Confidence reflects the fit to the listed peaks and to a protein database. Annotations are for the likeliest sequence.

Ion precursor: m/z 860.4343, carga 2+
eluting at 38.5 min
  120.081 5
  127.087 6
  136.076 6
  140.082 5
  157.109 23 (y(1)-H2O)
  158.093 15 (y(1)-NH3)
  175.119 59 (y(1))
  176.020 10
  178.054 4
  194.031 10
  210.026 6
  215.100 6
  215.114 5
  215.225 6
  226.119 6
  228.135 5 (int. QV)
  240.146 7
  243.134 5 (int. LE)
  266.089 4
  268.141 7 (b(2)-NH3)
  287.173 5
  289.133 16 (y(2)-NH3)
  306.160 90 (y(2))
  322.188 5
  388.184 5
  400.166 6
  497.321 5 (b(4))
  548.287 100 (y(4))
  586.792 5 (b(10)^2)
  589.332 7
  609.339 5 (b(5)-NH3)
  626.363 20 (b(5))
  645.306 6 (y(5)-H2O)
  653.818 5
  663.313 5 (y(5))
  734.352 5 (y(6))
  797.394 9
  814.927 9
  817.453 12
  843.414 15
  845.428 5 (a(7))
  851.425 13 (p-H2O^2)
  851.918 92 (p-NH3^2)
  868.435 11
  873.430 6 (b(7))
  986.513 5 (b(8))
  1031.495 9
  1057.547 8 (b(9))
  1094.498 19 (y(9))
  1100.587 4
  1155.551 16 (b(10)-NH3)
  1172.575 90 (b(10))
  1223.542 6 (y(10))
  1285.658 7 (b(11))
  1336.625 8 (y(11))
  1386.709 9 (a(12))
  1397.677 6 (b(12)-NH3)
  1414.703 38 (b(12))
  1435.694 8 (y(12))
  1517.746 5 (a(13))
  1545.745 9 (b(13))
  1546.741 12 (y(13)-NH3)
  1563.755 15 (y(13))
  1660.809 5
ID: RQVLESC[Carbamidomethyl]LADLEMR [99%]
Modified residues: carbamidomethylation on C7; Chemical formula: C70H122N22O24S2; Calculated monoisotopic mass: 1718.8444 Da; Error: +5.6 ppm; Protein: CBS domain-containing protein (NITINOP_1780, A0A0S4KQN3); Observed mass: 1718.854 Da; Order taken from the database: S6-C7

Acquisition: The sample analysed here came from Candidatus Nitrospira inopinata. Proteins were digested with trypsin. MS2 spectra: HCD, acquired on Q Exactive HF.